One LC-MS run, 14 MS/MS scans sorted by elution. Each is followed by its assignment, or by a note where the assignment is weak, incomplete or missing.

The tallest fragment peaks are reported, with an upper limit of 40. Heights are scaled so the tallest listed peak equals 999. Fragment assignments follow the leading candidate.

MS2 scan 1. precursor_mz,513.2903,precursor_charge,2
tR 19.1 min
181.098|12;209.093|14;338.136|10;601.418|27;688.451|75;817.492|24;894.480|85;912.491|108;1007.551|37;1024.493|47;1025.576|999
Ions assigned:
* 181.10 = a2
* 209.09 = b2
* 338.14 = b3
* 601.42 = y5
* 688.45 = y6
* 817.49 = y7
* 894.48 = b8
* 1025.58 = parent
Ranked matches:
1. (pyro)-QPESGKRKL: 99%
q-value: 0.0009 | Neutral mass: 1024.566 Da

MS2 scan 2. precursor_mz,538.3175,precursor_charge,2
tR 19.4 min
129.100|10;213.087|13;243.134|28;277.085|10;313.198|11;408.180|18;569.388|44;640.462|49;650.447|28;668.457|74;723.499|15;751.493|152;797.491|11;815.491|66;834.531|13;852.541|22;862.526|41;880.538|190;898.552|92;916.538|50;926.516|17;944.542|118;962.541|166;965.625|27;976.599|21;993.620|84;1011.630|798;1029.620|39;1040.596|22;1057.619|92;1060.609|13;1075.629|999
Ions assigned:
* 129.10 = a2
* 243.13 = y2-H2O
* 313.20 = b3
* 408.18 = y3
* 569.39 = b5
* 640.46 = a6
* 650.45 = b6-H2O
* 668.46 = b6
* 751.49 = b7-CH4SO
* 815.49 = b7
* 880.54 = b8-CH4SO
* 916.54 = a8
* 926.52 = b8-H2O
* 944.54 = b8
* 1075.63 = parent
Ranked matches:
1. GVRKKVM(ox)EL: 90%
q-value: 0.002 | Neutral mass: 1074.620 Da

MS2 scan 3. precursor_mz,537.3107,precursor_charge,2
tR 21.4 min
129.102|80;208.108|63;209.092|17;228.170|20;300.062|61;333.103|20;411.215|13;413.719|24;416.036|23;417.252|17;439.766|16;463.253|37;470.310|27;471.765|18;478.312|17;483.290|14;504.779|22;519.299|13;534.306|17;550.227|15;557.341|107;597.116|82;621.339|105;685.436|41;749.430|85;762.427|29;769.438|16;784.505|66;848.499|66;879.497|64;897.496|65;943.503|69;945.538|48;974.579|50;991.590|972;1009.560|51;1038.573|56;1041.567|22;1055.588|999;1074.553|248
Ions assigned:
* 208.11 = b2-H2O
* 209.09 = b2-NH3
* 413.72 = b7-NH3++
* 463.25 = b8-NH3++
* 470.31 = y4-CH4SO
* 471.77 = b8++
* 534.31 = y4
* 557.34 = y5-CH4SO
* 621.34 = y5
* 685.44 = y6-CH4SO
* 749.43 = y6
* 784.51 = y7-CH4SO
* 848.50 = y7
* 945.54 = y8
Ranked matches:
1. QPVKSM(ox)RVL: 90%
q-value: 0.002 | Neutral mass: 1072.607 Da

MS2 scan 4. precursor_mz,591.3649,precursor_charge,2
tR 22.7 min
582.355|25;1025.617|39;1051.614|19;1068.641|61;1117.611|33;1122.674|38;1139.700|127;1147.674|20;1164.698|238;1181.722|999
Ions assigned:
* 582.36 = parent-H2O++
* 1025.62 = y9
* 1181.72 = parent
Ranked matches:
1. RPRGRLVQSL: 60%
2. anything else: 40%
Neutral mass: 1180.715 Da

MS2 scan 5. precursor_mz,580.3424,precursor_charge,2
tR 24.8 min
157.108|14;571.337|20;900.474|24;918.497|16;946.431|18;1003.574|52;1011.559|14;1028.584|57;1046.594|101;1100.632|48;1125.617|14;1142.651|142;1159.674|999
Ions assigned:
* 571.34 = parent-H2O++
* 900.47 = b7
* 1003.57 = y8
* 1011.56 = b8-NH3
* 1028.58 = b8
* 1159.67 = parent
Ranked matches:
1. RPYPVMRKI: 90%
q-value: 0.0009 | Neutral mass: 1158.670 Da

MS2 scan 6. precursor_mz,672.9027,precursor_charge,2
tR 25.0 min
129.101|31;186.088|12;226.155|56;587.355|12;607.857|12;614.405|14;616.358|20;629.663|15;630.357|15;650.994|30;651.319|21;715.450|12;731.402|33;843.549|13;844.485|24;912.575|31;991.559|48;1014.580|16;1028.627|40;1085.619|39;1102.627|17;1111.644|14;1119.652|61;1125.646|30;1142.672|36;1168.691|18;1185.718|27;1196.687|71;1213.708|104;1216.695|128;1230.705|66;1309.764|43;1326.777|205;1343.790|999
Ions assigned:
* 226.16 = b2
* 587.36 = PKFLT internal
* 614.41 = b5
* 630.36 = y6
* 715.45 = b6
* 731.40 = y7
* 843.55 = b7
* 844.49 = y8
* 991.56 = y9
* 1028.63 = b9
* 1102.63 = y10-NH3
* 1119.65 = y10
* 1125.65 = b10-NH3
* 1142.67 = b10
* 1185.72 = a11
* 1196.69 = b11-NH3
* 1213.71 = b11
* 1216.70 = y11
Ranked matches:
1. KPKFLTKGQNAL: 99%
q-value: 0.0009 | Neutral mass: 1343.791 Da

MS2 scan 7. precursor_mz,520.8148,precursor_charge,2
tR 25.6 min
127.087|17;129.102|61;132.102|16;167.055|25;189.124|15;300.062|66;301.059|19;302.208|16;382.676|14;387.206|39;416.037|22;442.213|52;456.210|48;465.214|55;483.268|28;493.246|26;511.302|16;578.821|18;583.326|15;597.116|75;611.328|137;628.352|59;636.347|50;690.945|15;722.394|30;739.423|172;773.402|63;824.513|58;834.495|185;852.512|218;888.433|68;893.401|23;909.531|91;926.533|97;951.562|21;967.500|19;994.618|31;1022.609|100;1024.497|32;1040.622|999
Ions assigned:
* 132.10 = y1
* 189.12 = y2
* 302.21 = y3
* 483.27 = b5
* 611.33 = b6
* 722.39 = b7-NH3
* 739.42 = b7
* 824.51 = a8
* 834.50 = b8-H2O
* 852.51 = b8
* 909.53 = b9
* 1040.62 = parent
Ranked matches:
1. RPGTAQKLGL: 99%
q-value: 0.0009 | Neutral mass: 1039.615 Da

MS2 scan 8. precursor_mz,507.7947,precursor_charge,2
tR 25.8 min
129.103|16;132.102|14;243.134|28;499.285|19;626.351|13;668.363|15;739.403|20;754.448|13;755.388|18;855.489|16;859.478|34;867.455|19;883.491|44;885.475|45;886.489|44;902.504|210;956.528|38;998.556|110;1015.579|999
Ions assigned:
* 132.10 = y1
* 243.13 = y2-H2O
* 499.29 = parent-NH3++
* 754.45 = b7
* 855.49 = a8
* 883.49 = b8
* 886.49 = y8
Ranked matches:
1. KPSKELAEL: 90%
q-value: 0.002 | Neutral mass: 1013.575 Da

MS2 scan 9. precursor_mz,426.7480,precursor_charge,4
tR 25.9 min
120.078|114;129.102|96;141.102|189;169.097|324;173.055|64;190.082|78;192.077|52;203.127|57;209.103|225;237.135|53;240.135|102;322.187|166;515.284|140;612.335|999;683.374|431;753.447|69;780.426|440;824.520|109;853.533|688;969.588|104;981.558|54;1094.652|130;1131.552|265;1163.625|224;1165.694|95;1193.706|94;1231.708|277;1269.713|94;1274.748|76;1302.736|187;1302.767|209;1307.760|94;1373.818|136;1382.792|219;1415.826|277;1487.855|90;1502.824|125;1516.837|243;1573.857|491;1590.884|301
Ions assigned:
* 173.06 = y2-NH3
* 190.08 = y2
* 322.19 = b3
* 1269.71 = y11
* 1382.79 = y12
* 1415.83 = b12
* 1502.82 = y13-NH3
* 1573.86 = y14-NH3
* 1590.88 = y14
Ranked matches:
1. IAHLFKQNKVVHVNG: 90%
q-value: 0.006 | Neutral mass: 1702.963 Da

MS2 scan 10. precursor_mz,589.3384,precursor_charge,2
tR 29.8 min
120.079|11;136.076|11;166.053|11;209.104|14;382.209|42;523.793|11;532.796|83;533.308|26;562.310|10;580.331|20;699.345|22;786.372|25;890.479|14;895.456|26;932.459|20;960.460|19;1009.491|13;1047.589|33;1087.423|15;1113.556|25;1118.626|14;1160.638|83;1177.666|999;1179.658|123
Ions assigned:
* 523.79 = b9++
* 580.33 = parent-H2O++
* 890.48 = b8
* 1177.67 = parent
Ranked matches:
1. RPLEAPPERL: 60%
2. anything else: 40%
Neutral mass: 1176.662 Da

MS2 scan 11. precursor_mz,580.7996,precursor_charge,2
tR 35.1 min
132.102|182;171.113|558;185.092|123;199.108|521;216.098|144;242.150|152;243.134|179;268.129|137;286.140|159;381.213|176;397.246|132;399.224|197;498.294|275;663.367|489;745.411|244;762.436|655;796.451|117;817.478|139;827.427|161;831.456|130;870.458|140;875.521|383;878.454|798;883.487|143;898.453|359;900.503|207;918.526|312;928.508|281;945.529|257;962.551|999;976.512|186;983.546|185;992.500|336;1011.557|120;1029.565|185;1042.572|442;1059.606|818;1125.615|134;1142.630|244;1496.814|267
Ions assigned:
* 827.43 = b7
* 870.46 = a8
* 878.45 = y7
* 898.45 = b8
* 992.50 = y8
Ranked matches:
1. APNPYRQAIM: 90%
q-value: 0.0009 | Neutral mass: 1159.585 Da
Likely interfering peptide: TPSLVKSTSQL, charge 2, m/z 580.83; its peaks: y1 132.10, b2 199.11, b3 286.14, b4 399.22, b5 498.29, y6 663.37, y7 762.44, y8 875.52, y9 962.55, y10 1059.61

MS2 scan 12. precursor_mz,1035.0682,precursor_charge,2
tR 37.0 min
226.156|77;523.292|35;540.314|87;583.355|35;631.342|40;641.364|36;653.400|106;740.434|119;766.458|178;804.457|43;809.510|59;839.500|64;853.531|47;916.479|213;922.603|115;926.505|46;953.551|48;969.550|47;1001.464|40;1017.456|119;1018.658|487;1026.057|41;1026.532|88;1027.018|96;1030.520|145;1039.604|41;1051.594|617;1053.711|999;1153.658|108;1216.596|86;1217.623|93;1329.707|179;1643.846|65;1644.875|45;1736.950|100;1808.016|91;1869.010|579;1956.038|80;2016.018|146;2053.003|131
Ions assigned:
* 523.29 = b5-NH3
* 540.31 = b5
* 631.34 = y6
* 641.36 = b6
* 653.40 = PKNTVI internal
* 740.43 = b7
* 853.53 = b8
* 916.48 = y9
* 926.51 = y18-NH3++
* 1026.06 = parent-H2O++
* 1026.53 = parent-NH3++
* 1030.52 = y10
* 1039.60 = b10
* 1153.66 = b11
* 1216.60 = y12
* 1329.71 = y13
* 1643.85 = y16
* 1808.02 = b17
* 1869.01 = y18
* 1956.04 = y19
Ranked matches:
1. ISPKNTVISVNPSTKLQEGG: 99%
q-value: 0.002 | Neutral mass: 2068.122 Da

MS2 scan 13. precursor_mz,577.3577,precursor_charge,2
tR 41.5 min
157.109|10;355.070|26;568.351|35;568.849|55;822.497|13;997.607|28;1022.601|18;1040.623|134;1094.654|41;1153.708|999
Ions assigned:
* 568.35 = parent-H2O++
* 568.85 = parent-NH3++
* 822.50 = b7
* 997.61 = y9
* 1022.60 = b9
* 1153.71 = parent
Ranked matches:
1. RPLLEGRLSL: 90%
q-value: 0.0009 | Neutral mass: 1152.701 Da

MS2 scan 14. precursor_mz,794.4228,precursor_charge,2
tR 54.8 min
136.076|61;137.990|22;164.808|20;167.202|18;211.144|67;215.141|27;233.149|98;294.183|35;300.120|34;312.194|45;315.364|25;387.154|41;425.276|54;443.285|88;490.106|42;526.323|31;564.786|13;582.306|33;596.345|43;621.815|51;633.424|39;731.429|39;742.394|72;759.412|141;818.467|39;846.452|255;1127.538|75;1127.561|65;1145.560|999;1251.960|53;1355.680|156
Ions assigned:
* 136.08 = immonium Y
* 211.14 = PL internal
* 215.14 = y2-H2O
* 233.15 = y2
* 294.18 = PLT-H2O internal
* 300.12 = PSD internal
* 312.19 = PLT internal
* 425.28 = y4-H2O
* 443.29 = y4
* 596.35 = b6
* 621.82 = b12++
* 742.39 = y7
* 759.41 = b7
* 846.45 = b8
* 1127.54 = b11-H2O
* 1145.56 = b11
* 1355.68 = b13
Ranked matches:
1. APRSALYSPSDPLTL: 90%
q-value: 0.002 | Neutral mass: 1586.831 Da

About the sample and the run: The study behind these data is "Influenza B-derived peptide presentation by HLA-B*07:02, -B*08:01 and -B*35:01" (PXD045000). This one is from Homo sapiens. The study identifies influenza B virus peptides presented by HLA-B*07:02, -B*08:01 and -B*35:01, using C1R B-lymphoblastoid cells transfected with each allele, infected with influenza B or left uninfected, and profiling HLA class I immunopeptidomes. This deposit holds the uninfected C1R.B*07:02 and C1R.B*35:01 samples, each split into 9 peptide fraction pools. Sample details: strain: C1R.B*07:02; material: B-lymphoblastoid cells; genotype: transfected with HLA-B*07:02; treatment: uninfected; extract: HLA class I peptides immunopurified with W6/32 antibody; fraction: pool 4. No protease digestion was performed before the peptides were measured. These spectra were measured on Q Exactive.